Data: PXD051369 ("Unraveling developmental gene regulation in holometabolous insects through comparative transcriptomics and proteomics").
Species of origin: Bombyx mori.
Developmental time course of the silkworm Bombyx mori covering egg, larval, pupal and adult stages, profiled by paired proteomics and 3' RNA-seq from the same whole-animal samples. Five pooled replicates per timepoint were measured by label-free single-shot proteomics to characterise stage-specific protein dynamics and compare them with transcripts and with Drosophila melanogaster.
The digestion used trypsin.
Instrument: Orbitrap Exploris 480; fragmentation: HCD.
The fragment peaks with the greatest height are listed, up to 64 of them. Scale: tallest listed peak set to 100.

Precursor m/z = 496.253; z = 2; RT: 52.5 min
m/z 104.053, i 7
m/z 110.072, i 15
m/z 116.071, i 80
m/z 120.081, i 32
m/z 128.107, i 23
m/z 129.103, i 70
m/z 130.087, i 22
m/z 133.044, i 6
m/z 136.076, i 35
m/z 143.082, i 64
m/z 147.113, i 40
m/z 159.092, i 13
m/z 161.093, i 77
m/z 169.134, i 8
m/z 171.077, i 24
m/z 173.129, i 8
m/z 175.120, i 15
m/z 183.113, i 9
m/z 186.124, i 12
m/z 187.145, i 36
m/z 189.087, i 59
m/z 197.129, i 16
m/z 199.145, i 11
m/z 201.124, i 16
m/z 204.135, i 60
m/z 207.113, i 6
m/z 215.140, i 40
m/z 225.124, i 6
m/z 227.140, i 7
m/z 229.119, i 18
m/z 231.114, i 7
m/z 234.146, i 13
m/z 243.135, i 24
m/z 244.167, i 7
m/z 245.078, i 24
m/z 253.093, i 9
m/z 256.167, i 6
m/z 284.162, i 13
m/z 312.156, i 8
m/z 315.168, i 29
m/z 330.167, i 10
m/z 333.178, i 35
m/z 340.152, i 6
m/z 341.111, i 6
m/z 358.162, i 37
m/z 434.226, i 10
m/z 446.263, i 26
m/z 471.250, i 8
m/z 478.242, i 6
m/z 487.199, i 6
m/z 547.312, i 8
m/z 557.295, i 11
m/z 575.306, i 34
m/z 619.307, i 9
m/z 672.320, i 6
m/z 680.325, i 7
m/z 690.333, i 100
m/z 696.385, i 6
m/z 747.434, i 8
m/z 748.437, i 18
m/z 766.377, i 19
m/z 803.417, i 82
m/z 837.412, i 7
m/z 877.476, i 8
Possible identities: {"STLDELEGK": 0.99}
Mods: none | Formula: C41H70N10O18 | Matched intensity: 66% | Backbone bonds with an ion: 7 of 8
Peak assignments:
mz,ion
129.103,y1-H2O
130.087,y1-NH3
147.113,y1
161.093,a2
171.077,b2-H2O
186.124,y2-H2O
187.145,int TL-CO
189.087,b2
197.129,int TL-H2O
201.124,int LD-CO
204.135,y2
215.140,int TL
225.124,int EL-H2O
229.119,int LD
243.135,int EL
245.078,int DE
284.162,b3-H2O
312.156,int TLD-H2O
315.168,y3-H2O
330.167,int TLD
333.178,y3
340.152,int LDE-H2O
358.162,int LDE
446.263,y4
471.250,int LDEL
557.295,y5-H2O
575.306,y5
672.320,y6-H2O
690.333,y6
803.417,y7